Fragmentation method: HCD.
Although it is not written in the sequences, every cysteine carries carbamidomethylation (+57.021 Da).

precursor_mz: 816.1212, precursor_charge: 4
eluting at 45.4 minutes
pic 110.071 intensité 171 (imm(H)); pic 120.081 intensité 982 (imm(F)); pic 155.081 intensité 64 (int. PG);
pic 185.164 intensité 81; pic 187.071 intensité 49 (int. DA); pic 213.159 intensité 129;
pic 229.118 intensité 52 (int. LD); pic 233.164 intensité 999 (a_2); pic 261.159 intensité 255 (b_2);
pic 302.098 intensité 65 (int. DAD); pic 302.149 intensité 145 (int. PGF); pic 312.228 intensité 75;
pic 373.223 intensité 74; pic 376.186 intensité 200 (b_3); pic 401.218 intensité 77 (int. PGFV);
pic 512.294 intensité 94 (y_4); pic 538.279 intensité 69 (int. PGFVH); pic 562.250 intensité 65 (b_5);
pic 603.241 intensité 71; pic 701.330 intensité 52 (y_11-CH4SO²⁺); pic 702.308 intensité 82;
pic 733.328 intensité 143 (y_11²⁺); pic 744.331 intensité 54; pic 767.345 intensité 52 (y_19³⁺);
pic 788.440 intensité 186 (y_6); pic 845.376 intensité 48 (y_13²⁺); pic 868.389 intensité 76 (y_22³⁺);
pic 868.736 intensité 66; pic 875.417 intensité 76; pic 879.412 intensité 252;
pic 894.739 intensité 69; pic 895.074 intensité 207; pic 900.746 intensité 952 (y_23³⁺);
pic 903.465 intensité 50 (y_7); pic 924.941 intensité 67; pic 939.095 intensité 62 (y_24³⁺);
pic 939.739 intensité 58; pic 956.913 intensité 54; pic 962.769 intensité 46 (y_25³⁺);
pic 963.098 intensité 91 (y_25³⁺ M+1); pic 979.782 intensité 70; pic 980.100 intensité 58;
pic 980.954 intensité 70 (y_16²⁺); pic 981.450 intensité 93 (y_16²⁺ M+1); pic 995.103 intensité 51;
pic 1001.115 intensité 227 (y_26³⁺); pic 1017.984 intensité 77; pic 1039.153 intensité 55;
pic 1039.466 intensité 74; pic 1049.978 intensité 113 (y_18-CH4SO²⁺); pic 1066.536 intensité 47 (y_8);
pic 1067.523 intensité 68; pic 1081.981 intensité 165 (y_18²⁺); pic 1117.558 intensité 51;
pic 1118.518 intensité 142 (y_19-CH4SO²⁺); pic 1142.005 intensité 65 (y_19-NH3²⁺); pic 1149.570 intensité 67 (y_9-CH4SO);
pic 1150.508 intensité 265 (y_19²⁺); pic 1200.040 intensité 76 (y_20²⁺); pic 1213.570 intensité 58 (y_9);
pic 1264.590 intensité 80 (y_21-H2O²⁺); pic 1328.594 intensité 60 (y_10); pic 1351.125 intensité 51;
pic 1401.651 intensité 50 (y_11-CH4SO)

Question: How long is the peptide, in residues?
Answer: Residues: 28.

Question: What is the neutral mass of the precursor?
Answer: First m/z − 1.00728, then × 4: 3260.456 Da.

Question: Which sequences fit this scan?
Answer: FLDADPGFVHSDGTISHHDM(+15.99)YDYLHLSR
ID confidence: almost certain
Other possibilities: none

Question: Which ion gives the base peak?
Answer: m/z 233.164 corresponds to a_2, i.e. the first 2 residues (FL), charge 1+, minus CO.